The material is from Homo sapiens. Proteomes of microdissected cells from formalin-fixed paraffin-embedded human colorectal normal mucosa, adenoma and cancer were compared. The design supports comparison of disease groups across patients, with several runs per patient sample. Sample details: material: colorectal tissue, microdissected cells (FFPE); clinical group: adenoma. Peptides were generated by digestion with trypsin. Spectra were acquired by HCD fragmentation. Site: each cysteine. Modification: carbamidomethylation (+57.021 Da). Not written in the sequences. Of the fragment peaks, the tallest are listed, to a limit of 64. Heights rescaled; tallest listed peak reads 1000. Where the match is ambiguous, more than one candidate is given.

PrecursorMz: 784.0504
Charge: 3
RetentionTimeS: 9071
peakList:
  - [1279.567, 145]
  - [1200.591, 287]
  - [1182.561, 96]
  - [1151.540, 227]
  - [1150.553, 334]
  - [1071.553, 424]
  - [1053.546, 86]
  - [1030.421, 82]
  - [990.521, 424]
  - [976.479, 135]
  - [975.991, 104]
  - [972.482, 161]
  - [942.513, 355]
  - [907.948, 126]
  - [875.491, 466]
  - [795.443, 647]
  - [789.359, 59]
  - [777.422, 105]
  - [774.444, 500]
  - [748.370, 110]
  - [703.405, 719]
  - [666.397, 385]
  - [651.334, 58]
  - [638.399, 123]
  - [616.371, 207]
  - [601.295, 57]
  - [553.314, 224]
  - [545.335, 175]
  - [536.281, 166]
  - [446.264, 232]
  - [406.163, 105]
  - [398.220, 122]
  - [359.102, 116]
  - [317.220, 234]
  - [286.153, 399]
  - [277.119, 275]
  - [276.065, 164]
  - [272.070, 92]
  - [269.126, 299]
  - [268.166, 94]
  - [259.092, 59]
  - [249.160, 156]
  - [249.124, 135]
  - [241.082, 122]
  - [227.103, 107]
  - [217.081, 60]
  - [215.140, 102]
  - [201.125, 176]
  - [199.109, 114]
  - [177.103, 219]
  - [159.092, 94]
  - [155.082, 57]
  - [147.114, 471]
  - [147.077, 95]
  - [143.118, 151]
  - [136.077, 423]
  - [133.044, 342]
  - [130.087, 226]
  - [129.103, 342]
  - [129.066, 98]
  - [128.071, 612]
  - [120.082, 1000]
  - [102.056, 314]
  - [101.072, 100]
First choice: ERPGLIEFEECDTASAVEGIK (99%)
Chemical formula: C100H160N26O37S
Monoisotopic mass: 2349.1158 Da
Backbone bonds with an ion: 16 of 20
From protein: F-BAR domain only protein 2 (FCHO2, Q0JRZ9)
Protein positions: 263-283
Precursor neutral mass: 2349.129 Da
Identified fragments:
* 102.056 = a1
* 120.082 = imm(F)
* 129.103 = y1-H2O
* 130.087 = y1-NH3
* 133.044 = imm(C(cam))
* 147.114 = y1
* 155.082 = int. PG
* 217.081 = int. DT
* 241.082 = int. EE-H2O
* 249.124 = int. EF-CO
* 259.092 = int. EE
* 268.166 = int. PGL
* 269.126 = b2-NH3
* 276.065 = int. CD
* 277.119 = int. EF
* 286.153 = b2
* 317.220 = y3
* 398.220 = b7(2+)
* 406.163 = int. EFE
* 446.264 = y4
* 536.281 = b9(2+)
* 545.335 = y5
* 553.314 = b5
* 616.371 = y6
* 638.399 = a6
* 666.397 = b6
* 703.405 = y7
* 774.444 = y8
* 777.422 = b7-H2O
* 795.443 = b7
* 875.491 = y9
* 942.513 = b8
* 990.521 = y10
* 1053.546 = b9-H2O
* 1071.553 = b9
* 1150.553 = y11
* 1200.591 = b10